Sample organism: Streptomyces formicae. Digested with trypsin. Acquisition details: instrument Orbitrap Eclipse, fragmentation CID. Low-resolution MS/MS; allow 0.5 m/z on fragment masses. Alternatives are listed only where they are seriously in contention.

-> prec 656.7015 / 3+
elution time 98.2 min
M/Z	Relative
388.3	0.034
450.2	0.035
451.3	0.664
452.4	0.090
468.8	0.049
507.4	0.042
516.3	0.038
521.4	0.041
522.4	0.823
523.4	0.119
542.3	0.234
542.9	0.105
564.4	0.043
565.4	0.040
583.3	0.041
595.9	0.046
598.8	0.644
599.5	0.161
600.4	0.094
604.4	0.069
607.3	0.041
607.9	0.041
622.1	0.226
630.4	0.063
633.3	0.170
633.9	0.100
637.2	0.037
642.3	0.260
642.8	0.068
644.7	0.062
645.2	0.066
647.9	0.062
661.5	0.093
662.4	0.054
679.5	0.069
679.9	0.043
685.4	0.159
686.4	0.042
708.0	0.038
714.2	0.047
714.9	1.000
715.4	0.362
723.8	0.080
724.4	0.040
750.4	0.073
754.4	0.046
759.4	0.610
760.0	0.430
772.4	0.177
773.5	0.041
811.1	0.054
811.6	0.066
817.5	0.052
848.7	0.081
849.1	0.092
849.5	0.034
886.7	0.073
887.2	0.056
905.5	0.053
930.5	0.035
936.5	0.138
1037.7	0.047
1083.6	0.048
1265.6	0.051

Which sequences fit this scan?
- [+304.2071]-NPYAWFISYAK[+304.2071] - 99%

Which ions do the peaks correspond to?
{"y1": 451.3, "y2": 522.4, "y3": 685.4, "y4": 772.4, "b2": 516.3, "b4": 750.4, "b5": 936.5, "b5++": 468.8, "b6": 1083.6, "b6++": 542.3, "b7++": 598.8, "b8++": 642.3, "b9++": 723.8, "b10++": 759.4, "y4-H2O": 754.4, "b8-H2O": 1265.6, "b8-H2O++": 633.3, "b9-H2O++": 714.9, "y1 iso1": 452.4, "y2 iso1": 523.4, "y3 iso1": 686.4, "y4 iso1": 773.5}

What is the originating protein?
Peptidoglycan D,D-transpeptidase PbpA (KY5_4099c, A0A291QC99), residues 432 to 442.